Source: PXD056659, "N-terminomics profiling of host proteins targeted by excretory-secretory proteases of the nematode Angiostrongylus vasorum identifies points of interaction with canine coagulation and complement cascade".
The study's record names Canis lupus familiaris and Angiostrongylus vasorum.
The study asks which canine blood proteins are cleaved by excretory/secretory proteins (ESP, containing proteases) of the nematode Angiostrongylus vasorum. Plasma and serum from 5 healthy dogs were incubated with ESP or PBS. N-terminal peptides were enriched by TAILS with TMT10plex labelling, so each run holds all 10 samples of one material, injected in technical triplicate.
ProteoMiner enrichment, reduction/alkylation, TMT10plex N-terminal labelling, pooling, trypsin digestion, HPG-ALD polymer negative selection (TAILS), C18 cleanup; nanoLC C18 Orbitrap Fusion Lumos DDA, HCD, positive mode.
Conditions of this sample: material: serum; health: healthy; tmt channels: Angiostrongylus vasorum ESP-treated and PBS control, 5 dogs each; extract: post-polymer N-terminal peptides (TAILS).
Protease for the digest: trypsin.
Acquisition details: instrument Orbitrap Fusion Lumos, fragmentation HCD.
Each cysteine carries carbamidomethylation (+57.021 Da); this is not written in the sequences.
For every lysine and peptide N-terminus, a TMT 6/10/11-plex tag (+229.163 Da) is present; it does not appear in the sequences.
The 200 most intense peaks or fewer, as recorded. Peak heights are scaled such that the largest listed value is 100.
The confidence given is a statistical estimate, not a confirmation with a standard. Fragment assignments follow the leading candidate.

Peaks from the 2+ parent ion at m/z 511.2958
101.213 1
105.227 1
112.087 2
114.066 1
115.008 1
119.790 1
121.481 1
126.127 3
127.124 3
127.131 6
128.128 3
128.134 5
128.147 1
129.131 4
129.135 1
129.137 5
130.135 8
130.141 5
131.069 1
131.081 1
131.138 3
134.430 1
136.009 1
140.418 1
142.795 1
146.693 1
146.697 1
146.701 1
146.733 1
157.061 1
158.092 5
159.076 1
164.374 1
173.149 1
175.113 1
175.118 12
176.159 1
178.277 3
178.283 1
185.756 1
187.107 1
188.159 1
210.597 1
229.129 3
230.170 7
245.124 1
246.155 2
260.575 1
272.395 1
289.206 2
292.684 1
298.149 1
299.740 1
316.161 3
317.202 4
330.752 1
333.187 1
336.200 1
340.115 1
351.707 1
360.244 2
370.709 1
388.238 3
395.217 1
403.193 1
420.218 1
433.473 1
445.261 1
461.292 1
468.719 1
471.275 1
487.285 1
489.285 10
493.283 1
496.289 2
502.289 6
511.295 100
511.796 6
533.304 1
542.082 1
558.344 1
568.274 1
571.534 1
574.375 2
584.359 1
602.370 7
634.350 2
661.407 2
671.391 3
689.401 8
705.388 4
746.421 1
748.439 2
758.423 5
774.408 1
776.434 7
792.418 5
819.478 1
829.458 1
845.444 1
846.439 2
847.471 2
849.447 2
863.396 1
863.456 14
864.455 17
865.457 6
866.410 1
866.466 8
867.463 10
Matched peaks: imm(R-NH3) = 112.087, reporter ion = 126.127, reporter ion = 127.124, reporter ion = 127.131, reporter ion = 128.128, reporter ion = 128.134, reporter ion = 129.131, reporter ion = 129.135, reporter ion = 129.137, reporter ion = 130.135, reporter ion = 130.141, int(SA-CO) = 131.081, reporter ion = 131.138, y1-NH3 = 158.092, int(SA) = 159.076, y1 = 175.118, y2-NH3 = 229.129, intact tag = 230.170, y2 = 246.155, a1 = 289.206, y3-NH3 = 316.161, b1 = 317.202, y3 = 333.187, a2 = 360.244, b2 = 388.238, y4-NH3 = 403.193, y4 = 420.218, a3 = 461.292, b3-H2O = 471.275, b3 = 489.285, precursor-H2O^2+ = 502.289, precursor^2+ = 511.295, precursor^2+ isotope = 511.796, y5 = 533.304, a4 = 574.375, b4-H2O = 584.359, b4 = 602.370, y6 = 634.350, a5 = 661.407, b5-H2O = 671.391, b5 = 689.401, y7 = 705.388, a6 = 748.439, b6-H2O = 758.423, b6 = 776.434, a7 = 819.478, b7-H2O = 829.458, b7 = 847.471
Peptide candidates:
- SATLSSAR (99%)
Modified residues: only the fixed ones
Calculated monoisotopic mass: 1020.5767 Da
Error: +0.4 ppm
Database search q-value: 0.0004
Order not fixed by the main ion series: none